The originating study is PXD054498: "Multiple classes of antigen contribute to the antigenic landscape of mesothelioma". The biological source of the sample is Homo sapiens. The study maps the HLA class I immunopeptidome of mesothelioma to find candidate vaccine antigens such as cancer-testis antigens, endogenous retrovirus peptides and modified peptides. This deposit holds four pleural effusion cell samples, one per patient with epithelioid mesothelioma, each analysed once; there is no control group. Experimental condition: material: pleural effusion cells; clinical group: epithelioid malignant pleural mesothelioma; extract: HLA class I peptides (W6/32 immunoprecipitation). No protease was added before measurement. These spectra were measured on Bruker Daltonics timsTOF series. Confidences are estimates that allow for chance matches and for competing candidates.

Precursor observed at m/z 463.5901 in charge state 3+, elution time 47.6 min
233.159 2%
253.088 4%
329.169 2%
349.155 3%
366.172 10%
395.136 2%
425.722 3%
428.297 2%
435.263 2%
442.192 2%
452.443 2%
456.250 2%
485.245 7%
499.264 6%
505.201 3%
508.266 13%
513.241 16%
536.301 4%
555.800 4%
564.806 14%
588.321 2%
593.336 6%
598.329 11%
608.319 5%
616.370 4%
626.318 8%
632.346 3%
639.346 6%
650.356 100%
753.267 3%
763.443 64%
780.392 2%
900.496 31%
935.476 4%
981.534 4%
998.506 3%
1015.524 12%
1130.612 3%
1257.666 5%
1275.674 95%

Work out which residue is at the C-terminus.
Phenylalanine, F.

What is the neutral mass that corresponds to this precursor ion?
Neutral mass: 1387.748 Da; formula: (m/z − 1.00728) × 3.

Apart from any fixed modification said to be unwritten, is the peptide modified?
Negative.

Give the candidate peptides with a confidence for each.
IFLDHIGGTRLF
P(correct): 99%

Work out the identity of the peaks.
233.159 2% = a2
253.088 4% = DH internal
329.169 2% = ?
349.155 3% = ?
366.172 10% = LDH internal
395.136 2% = ?
425.722 3% = ?
428.297 2% = ?
435.263 2% = y3
442.192 2% = ?
452.443 2% = ?
456.250 2% = ?
485.245 7% = ?
499.264 6% = y9-H2O²⁺
505.201 3% = ?
508.266 13% = y9²⁺
513.241 16% = FLDH internal
536.301 4% = ?
555.800 4% = b10²⁺
564.806 14% = y10²⁺
588.321 2% = ?
593.336 6% = y5
598.329 11% = a5
608.319 5% = b5-H2O
616.370 4% = ?
626.318 8% = b5
632.346 3% = y6-H2O
639.346 6% = ?
650.356 100% = y6
753.267 3% = ?
763.443 64% = y7
780.392 2% = ?
900.496 31% = y8
935.476 4% = ?
981.534 4% = ?
998.506 3% = y9-NH3
1015.524 12% = y9
1130.612 3% = ?
1257.666 5% = y11-H2O
1275.674 95% = y11

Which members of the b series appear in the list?
b5 and b10.